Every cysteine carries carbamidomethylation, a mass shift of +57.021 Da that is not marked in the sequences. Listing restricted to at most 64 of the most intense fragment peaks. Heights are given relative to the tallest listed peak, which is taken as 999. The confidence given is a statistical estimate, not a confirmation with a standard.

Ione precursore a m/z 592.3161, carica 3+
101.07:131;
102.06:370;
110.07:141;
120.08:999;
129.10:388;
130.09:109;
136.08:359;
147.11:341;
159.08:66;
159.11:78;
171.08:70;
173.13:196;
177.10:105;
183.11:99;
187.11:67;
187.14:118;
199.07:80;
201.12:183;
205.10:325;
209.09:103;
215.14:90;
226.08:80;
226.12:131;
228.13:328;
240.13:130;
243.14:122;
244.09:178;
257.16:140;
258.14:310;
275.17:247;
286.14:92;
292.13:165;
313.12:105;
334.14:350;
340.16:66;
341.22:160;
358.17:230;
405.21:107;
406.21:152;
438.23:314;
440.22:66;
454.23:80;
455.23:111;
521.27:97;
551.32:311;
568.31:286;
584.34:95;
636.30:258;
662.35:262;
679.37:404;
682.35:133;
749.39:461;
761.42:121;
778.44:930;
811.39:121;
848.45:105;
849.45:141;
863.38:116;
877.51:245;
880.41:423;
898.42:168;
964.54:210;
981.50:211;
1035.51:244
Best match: NKDPLNESVVQLYQK [99%]
Mods: none
Chemical formula: C78H127N21O26
Calculated monoisotopic mass: 1773.9261 Da
Explained intensity: 63%
Bond coverage: 13 of 14
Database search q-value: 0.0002
Order taken from the database: N1-K2
Fragment annotation:
101.07:131 imm Q;
102.06:370 imm E;
110.07:141 ?;
120.08:999 ?;
129.10:388 y1-H2O;
130.09:109 y1-NH3;
136.08:359 imm Y;
147.11:341 y1;
159.08:66 ?;
159.11:78 int SV-CO;
171.08:70 b3-NH3(2+);
173.13:196 ?;
177.10:105 ?;
183.11:99 ?;
187.11:67 int SV;
187.14:118 ?;
199.07:80 ?;
201.12:183 ?;
205.10:325 ?;
209.09:103 ?;
215.14:90 ?;
226.08:80 int NE-H2O;
226.12:131 b2-NH3;
228.13:328 int LN;
240.13:130 ?;
243.14:122 b2;
244.09:178 int NE;
257.16:140 y2-H2O;
258.14:310 y2-NH3;
275.17:247 y2;
286.14:92 ?;
292.13:165 int YQ;
313.12:105 ?;
334.14:350 ?;
340.16:66 b3-H2O;
341.22:160 int VQL;
358.17:230 b3;
405.21:107 int QLY;
406.21:152 b7(2+);
438.23:314 y3;
440.22:66 int DPLN;
454.23:80 int PLNE;
455.23:111 b4;
521.27:97 ?;
551.32:311 y4;
568.31:286 b5;
584.34:95 ?;
636.30:258 ?;
662.35:262 y5-NH3;
679.37:404 y5;
682.35:133 b6;
749.39:461 ?;
761.42:121 y6-NH3;
778.44:930 y6;
811.39:121 b7;
848.45:105 ?;
849.45:141 ?;
863.38:116 ?;
877.51:245 y7;
880.41:423 b8-H2O;
898.42:168 b8;
964.54:210 y8;
981.50:211 ?;
1035.51:244 ?

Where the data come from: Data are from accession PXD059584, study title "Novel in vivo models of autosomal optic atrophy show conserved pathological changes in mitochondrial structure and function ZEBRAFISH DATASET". The specimen is from Danio rerio. The study tests how loss of Opa1, the gene behind autosomal optic atrophy, affects mitochondrial proteins in vivo, using zebrafish opa1 crispant larvae. Heads of opa1 crispant and buffer-injected control larvae at about 123 hours post fertilisation were compared by label-free proteomics. Enzyme: trypsin. Instrument | Q Exactive. Where isotope peaks gave a fragment's charge, it was converted to its singly charged m/z.